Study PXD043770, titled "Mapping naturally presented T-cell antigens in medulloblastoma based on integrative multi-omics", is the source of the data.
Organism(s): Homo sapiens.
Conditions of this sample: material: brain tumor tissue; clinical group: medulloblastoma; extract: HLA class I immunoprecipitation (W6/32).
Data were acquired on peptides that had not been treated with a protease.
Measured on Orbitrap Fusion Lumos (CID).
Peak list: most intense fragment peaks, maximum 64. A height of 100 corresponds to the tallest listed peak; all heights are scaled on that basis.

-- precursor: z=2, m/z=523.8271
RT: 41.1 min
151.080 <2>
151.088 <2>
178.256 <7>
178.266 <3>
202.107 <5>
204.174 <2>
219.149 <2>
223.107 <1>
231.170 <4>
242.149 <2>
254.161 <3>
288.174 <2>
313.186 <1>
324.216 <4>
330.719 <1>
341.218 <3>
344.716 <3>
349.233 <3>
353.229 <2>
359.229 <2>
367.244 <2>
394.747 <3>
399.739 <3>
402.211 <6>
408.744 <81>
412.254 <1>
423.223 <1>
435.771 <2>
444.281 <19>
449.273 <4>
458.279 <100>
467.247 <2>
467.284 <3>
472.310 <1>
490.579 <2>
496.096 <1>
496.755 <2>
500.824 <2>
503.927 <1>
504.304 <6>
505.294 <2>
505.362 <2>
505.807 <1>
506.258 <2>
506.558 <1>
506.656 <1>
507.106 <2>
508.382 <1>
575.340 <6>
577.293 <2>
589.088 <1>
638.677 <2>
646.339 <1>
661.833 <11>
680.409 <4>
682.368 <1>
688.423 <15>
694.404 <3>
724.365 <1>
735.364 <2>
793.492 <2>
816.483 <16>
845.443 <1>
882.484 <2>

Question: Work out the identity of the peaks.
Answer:
m/z 231.17: y2
m/z 242.15: int(LQ)
m/z 254.16: b2
m/z 288.17: b5^2
m/z 313.19: int(ALQ)
m/z 341.22: y3-H2O
m/z 344.72: b6^2
m/z 349.23: b3-H2O
m/z 359.23: y3
m/z 367.24: b3
m/z 399.74: b7-H2O^2
m/z 408.74: b7^2
m/z 412.25: int(ALQV)
m/z 449.27: b8-H2O^2
m/z 458.28: b8^2
m/z 472.31: y4
m/z 504.30: b4
m/z 575.34: b5
m/z 680.41: y6
m/z 688.42: b6
m/z 793.49: y7
m/z 816.48: b7

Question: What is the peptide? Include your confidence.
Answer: RPLHALQVL
Assignment confidence: 99%

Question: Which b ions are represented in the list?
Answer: b2, b3, b4, b5, b6, b7 and b8.

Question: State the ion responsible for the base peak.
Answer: m/z 458.279 is b8^2: the first 8 residues (RPLHALQV), charge 2+.